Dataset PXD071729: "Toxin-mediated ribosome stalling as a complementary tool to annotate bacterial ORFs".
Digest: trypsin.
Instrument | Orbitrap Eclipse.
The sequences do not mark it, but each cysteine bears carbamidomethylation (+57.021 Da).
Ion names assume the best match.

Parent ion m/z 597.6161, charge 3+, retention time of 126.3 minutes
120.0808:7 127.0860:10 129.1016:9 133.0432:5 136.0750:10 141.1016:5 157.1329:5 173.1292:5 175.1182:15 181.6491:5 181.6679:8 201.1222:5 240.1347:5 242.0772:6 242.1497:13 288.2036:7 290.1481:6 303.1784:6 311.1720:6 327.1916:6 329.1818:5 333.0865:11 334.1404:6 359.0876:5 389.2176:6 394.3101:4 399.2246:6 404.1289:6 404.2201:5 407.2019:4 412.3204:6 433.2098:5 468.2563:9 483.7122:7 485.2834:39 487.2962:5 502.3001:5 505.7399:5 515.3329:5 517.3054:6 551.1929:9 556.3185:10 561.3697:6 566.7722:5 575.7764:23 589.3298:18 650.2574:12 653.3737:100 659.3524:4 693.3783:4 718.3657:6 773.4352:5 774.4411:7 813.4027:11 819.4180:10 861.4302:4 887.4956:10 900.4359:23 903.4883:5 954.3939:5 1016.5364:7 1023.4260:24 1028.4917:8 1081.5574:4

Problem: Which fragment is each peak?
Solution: Imm-F (120.0808) | Imm-C(cam) (133.0432) | y1 (175.1182) | internal LQ (242.1497) | internal PVN (311.1720) | y6++ (327.1916) | internal LQS (329.1818) | b3 (333.0865) | internal DAF (334.1404) | b4 (404.1289) | y7++ (407.2019) | internal DAFV (433.2098) | y4-NH3 (468.2563) | y4 (485.2834) | y9-H2O++ (505.7399) | b5 (551.1929) | y5 (556.3185) | b6 (650.2574) | y6 (653.3737) | y7 (813.4027) | y8 (900.4359) | y9 (1028.4917)

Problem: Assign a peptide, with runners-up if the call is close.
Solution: {"GCDAFVLQSCPAPVNR": 0.99}

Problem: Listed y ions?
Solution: y1, y4, y5, y6, y7, y8 and y9.

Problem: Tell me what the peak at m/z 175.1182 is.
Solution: The signal at m/z 175.1182 corresponds to y1, namely the last residue (R), charge 1+.

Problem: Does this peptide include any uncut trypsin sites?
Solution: Missed sites: 0.